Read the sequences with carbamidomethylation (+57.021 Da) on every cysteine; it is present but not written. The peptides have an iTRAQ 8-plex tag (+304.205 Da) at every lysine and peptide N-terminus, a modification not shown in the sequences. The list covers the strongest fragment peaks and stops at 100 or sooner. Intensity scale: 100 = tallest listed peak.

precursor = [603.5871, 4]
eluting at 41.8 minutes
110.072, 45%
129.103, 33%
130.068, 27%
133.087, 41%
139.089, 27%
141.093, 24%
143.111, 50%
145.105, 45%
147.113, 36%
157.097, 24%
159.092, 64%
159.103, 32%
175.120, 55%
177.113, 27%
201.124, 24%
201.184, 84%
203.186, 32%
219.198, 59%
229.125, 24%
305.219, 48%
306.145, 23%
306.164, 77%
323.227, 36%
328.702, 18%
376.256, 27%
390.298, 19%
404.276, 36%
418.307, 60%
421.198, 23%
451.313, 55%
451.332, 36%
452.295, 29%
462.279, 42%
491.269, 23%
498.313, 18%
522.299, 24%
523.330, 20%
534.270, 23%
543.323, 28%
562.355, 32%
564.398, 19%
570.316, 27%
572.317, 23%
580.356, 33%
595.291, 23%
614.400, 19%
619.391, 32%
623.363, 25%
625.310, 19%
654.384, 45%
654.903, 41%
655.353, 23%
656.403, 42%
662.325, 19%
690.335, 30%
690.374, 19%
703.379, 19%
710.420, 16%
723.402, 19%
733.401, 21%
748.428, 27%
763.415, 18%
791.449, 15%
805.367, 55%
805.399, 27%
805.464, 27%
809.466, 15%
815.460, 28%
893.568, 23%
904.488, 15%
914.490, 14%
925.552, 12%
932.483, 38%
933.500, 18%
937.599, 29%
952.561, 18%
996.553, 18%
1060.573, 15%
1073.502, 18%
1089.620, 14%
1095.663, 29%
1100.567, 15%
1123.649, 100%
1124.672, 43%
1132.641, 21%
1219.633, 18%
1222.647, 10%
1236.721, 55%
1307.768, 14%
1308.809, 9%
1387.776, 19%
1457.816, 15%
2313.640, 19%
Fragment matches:
159.092	imm. W
175.120	y1
306.164	y2
376.256	b1
534.270	y4
654.384	b7++
690.374	y6
805.399	y7
1095.663	a5
1123.649	b5
1236.721	b6
1307.768	b7
Plausible peptides:
1. AKDAELAWIDGVLDMR	very high
PTMs: only the fixed ones
Calculated mass: 2410.3140 Da
Precursor mass error: +2.2 ppm
Share of listed intensity explained: 19%
Bond coverage: 9 of 15
Protein: Cleavage and polyadenylation specificity factor subunit 2 (CPSF2, A0ABI7XXX1)
Species: Felis catus
Neutral mass: 2410.319 Da
Order not shown by the fragments: K2-E5, W8-I9, G11-V12, L13-D14

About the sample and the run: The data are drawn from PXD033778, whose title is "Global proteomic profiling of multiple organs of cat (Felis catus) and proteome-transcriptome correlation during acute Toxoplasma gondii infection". Derived from Felis catus. Sample conditions: time: 7 days post-infection. Protein cleavage by trypsin. The data come from TripleTOF 5600.